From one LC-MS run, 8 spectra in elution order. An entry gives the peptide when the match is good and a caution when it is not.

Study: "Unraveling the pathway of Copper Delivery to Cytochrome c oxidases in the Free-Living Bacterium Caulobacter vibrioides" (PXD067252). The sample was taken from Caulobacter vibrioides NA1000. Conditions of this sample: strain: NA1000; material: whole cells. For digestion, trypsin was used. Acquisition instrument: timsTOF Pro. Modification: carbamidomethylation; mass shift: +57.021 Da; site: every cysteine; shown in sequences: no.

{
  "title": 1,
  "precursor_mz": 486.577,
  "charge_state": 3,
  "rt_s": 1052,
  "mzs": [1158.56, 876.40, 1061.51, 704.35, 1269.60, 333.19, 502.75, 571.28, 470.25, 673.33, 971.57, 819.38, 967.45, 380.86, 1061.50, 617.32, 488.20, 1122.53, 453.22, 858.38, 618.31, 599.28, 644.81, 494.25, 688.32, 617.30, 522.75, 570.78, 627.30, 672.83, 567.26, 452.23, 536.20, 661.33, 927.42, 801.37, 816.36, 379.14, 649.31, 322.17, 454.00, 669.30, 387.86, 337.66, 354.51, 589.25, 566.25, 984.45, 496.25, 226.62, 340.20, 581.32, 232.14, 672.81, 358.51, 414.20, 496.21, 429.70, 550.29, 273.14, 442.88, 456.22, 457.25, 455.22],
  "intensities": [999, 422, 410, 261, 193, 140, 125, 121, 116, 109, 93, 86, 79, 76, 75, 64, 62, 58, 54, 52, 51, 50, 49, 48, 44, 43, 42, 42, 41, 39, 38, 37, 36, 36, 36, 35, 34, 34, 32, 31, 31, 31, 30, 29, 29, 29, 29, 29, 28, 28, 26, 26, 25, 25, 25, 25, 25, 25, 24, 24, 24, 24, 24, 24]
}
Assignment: LGEPGKGDSFHTGR, 0.99
Peaks accounted for: y11 at 1158.56, y8 at 876.40, y10 at 1061.51, y6 at 704.35, y12-H2O at 1269.60, y3 at 333.19, y9++ at 502.75, y11-NH3++ at 571.28, y4 at 470.25, y7 at 819.38, y5 at 617.32, y4-NH3 at 453.22, y8-H2O at 858.38, y10-NH3++ at 522.75, y11-H2O++ at 570.78, y4-H2O at 452.23, y7-H2O at 801.37, y4-H2O++ at 226.62, PGKG internal at 340.20, y2 at 232.14, y13++ at 672.81, y8-H2O++ at 429.70, PGKGD internal at 455.22

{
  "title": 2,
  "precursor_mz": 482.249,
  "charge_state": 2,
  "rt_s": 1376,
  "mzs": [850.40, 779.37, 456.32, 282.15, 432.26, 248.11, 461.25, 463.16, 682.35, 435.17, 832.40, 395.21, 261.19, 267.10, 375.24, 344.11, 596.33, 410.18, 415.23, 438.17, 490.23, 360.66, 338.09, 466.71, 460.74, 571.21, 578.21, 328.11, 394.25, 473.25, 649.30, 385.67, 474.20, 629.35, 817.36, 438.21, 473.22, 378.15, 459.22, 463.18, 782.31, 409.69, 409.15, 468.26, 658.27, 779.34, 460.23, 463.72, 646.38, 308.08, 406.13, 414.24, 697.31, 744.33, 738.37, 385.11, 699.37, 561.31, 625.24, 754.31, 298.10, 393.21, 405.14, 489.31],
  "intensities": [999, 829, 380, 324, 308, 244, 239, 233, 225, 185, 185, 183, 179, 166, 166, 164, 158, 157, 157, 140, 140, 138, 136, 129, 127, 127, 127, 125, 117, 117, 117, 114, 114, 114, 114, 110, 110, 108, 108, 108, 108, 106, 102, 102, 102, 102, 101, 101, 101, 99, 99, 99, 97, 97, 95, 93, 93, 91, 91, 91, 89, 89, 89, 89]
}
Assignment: LAD(-18.01)SYGISR, 0.90
Peaks accounted for: y8 at 850.40, y7 at 779.37, b3 at 282.15, y4 at 432.26, y6 at 682.35, y8-H2O at 832.40, y3 at 375.24, y4-NH3 at 415.23, precursor-H2O++ at 473.25, y4-H2O at 414.24, D(-18.01)SYG internal at 405.14

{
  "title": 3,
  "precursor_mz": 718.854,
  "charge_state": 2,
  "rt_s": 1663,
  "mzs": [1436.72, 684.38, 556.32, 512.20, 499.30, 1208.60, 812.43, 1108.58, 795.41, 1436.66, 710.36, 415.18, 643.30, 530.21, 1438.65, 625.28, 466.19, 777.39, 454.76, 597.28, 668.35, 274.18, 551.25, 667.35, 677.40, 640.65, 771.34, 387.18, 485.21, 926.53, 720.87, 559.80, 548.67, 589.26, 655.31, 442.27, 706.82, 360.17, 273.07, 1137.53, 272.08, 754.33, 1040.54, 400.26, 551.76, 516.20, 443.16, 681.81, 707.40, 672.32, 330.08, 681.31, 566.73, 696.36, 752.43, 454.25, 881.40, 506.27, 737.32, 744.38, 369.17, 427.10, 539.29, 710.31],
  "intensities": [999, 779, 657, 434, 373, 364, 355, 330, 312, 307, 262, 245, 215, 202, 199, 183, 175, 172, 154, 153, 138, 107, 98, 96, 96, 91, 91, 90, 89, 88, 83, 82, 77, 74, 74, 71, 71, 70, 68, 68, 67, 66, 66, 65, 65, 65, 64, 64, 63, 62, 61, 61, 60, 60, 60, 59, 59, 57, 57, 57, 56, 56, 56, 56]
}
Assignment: no peptide assigned

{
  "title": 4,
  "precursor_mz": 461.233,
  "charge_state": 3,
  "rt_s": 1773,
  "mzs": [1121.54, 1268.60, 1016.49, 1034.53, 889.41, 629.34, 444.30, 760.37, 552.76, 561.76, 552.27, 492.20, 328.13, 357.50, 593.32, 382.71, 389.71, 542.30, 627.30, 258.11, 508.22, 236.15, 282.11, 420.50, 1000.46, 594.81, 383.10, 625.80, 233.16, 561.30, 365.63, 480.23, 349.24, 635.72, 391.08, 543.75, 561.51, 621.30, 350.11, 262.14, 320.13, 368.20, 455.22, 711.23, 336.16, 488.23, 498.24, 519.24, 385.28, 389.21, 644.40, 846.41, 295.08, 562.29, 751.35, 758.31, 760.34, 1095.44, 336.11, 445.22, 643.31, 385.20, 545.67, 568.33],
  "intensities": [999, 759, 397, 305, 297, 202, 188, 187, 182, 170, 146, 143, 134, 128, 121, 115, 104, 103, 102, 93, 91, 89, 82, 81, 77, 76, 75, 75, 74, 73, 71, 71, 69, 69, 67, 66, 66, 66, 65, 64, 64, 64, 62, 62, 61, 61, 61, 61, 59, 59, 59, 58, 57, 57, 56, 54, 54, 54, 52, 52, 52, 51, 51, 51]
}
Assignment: LFSQEMSDLRR, 0.50 / none of these, 0.50
Peaks accounted for: y9 at 1121.54, y10 at 1268.60, y8-H2O at 1016.49, y7-NH3 at 889.41, y5-NH3 at 629.34, y3 at 444.30, y6-NH3 at 760.37, y9-NH3++ at 552.76, y9-H2O++ at 552.27, y4-NH3 at 542.30, QE internal at 258.11, y10-H2O++ at 625.80, a2 at 233.16, y6++ at 389.21

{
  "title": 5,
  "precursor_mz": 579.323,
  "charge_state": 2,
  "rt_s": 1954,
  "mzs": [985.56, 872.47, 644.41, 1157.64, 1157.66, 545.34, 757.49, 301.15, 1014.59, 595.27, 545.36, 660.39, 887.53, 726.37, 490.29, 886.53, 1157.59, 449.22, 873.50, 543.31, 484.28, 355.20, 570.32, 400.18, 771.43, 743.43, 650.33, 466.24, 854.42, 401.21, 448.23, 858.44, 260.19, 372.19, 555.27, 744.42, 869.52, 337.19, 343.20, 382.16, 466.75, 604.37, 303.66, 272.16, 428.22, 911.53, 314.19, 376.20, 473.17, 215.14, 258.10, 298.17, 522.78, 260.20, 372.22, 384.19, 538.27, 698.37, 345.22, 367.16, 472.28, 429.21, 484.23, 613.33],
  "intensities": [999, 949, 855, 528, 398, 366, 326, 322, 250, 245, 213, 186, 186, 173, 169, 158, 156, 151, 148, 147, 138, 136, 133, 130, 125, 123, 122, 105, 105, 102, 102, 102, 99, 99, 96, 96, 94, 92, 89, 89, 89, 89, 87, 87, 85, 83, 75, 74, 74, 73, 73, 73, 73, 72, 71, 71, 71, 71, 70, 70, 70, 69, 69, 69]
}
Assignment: TAIET(-18.01)GITELK, 0.85 / none of these, 0.15
Peaks accounted for: y9 at 985.56, y8 at 872.47, precursor at 1157.64, y6 at 660.39, y4 at 490.29, y9-H2O++ at 484.28, T(-18.01)GIT internal at 355.20, precursor-H2O++ at 570.32, y7 at 743.43, b6 at 555.27, GIT internal at 272.16, y2 at 260.20, y7++ at 372.22, y4-H2O at 472.28

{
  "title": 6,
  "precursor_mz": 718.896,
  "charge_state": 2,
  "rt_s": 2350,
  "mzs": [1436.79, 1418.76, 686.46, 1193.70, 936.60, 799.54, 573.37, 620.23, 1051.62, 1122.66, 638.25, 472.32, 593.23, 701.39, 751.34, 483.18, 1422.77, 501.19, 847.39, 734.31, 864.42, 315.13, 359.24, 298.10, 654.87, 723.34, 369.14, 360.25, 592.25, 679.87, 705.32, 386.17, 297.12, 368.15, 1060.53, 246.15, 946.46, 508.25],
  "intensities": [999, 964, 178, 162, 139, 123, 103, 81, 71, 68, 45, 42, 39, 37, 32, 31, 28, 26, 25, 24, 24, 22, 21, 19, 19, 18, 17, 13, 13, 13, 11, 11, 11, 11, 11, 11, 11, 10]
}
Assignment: QDAADHLLTIIAR, 0.99
Peaks accounted for: precursor at 1436.79, y6 at 686.46, y11 at 1193.70, y8 at 936.60, y7 at 799.54, y5 at 573.37, y9 at 1051.62, y10 at 1122.66, b6 at 638.25, y4 at 472.32, b7 at 751.34, b5-H2O at 483.18, b5 at 501.19, b8-NH3 at 847.39, b7-NH3 at 734.31, b8 at 864.42, b3 at 315.13, y3 at 359.24, b3-NH3 at 298.10, y12++ at 654.87, a7 at 723.34, b4-NH3 at 369.14, b4 at 386.17, b3-H2O at 297.12, b4-H2O at 368.15, b10-H2O at 1060.53, y2 at 246.15

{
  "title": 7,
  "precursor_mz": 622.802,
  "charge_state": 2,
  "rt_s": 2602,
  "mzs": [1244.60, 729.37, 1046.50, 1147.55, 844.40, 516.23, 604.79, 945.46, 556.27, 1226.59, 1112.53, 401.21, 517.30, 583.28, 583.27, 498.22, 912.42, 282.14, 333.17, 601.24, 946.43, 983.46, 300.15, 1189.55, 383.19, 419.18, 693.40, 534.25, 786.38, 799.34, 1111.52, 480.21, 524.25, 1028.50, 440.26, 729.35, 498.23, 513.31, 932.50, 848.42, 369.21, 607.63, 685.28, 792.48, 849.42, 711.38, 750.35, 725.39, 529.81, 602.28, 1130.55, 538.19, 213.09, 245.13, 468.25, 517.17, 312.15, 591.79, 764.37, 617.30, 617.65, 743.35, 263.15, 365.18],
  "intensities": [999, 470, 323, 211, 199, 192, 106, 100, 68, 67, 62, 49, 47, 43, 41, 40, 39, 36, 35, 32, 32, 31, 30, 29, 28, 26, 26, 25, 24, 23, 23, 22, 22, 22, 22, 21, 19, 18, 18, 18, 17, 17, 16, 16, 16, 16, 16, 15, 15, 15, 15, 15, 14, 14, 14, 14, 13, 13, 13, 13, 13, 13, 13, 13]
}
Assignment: PTTTDPDALADK, 0.99
Peaks accounted for: precursor at 1244.60, y7 at 729.37, y10 at 1046.50, y11 at 1147.55, y8 at 844.40, b5 at 516.23, y9 at 945.46, b4 at 401.21, y5 at 517.30, PDALAD internal at 583.27, b5-H2O at 498.22, b9 at 912.42, b3-H2O at 282.14, y3 at 333.17, b10 at 983.46, b3 at 300.15, b4-H2O at 383.19, TTTD internal at 419.18, b8 at 799.34, y10-H2O at 1028.50, y7-H2O at 711.38, DP internal at 213.09, PDALA internal at 468.25

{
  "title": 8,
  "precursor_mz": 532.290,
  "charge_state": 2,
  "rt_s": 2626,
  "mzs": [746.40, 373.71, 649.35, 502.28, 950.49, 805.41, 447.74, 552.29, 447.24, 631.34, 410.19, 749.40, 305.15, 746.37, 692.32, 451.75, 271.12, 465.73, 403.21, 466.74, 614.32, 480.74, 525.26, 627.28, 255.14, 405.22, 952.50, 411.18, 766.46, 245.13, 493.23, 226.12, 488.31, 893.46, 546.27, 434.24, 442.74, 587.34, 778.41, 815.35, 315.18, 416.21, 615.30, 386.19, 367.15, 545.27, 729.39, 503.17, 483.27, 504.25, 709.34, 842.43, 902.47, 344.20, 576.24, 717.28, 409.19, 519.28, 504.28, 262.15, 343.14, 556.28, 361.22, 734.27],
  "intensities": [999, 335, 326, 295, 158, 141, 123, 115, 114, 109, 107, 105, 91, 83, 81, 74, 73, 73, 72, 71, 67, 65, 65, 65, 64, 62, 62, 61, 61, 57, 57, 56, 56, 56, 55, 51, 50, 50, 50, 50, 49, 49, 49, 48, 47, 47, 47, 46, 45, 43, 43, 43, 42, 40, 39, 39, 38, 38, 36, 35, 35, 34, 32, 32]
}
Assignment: IGFPFVMRP, 0.99
Peaks accounted for: y6 at 746.40, y6++ at 373.71, y5 at 649.35, y4 at 502.28, y8 at 950.49, y7++ M+1 at 447.74, y7++ at 447.24, PFVMR internal at 631.34, y3 at 403.21, y2-NH3 at 255.14, FP internal at 245.13, y7 at 893.46, y3-NH3 at 386.19, y6-NH3 at 729.39, PFV internal at 344.20